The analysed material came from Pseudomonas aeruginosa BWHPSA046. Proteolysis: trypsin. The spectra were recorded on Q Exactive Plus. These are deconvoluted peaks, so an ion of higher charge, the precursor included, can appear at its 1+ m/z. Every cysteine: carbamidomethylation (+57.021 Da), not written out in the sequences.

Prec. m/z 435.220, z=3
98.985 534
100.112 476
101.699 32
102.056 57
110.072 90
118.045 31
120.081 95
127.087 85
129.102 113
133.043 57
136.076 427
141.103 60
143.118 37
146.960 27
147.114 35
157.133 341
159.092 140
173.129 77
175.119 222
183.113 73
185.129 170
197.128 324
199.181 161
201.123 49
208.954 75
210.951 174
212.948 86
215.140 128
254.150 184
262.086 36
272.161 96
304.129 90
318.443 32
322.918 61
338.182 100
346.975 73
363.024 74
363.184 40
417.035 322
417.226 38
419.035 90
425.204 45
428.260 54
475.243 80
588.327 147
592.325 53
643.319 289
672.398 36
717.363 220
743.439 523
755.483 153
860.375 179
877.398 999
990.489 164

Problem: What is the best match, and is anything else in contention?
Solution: ELALCELHYR
Match confidence: high

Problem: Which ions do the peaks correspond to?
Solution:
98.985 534 none
100.112 476 none
101.699 32 none
102.056 57 a(1)
110.072 90 immonium H
118.045 31 none
120.081 95 none
127.087 85 none
129.102 113 none
133.043 57 immonium C(cam)
136.076 427 immonium Y
141.103 60 none
143.118 37 none
146.960 27 none
147.114 35 none
157.133 341 none
159.092 140 none
173.129 77 none
175.119 222 y(1)
183.113 73 none
185.129 170 none
197.128 324 none
199.181 161 none
201.123 49 none
208.954 75 none
210.951 174 none
212.948 86 none
215.140 128 a(2)
254.150 184 none
262.086 36 none
272.161 96 none
304.129 90 none
318.443 32 none
322.918 61 none
338.182 100 y(2)
346.975 73 none
363.024 74 none
363.184 40 none
417.035 322 none
417.226 38 none
419.035 90 none
425.204 45 none
428.260 54 none
475.243 80 y(3)
588.327 147 y(4)
592.325 53 none
643.319 289 none
672.398 36 none
717.363 220 y(5)
743.439 523 none
755.483 153 none
860.375 179 y(6)-NH3
877.398 999 y(6)
990.489 164 y(7)

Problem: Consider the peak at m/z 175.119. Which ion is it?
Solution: The signal at m/z 175.119 is annotated y(1): the last residue (R), charge 1+.

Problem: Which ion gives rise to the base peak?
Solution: Peak m/z 877.398 -> y(6): the last 6 residues (CELHYR), charge 1+.

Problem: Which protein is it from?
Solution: AAA family protein disaggregase ClpG (clpG, A0A643J3J3), residues 28 to 37; it is shared, with other genes numbering 3.

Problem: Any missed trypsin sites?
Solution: Zero.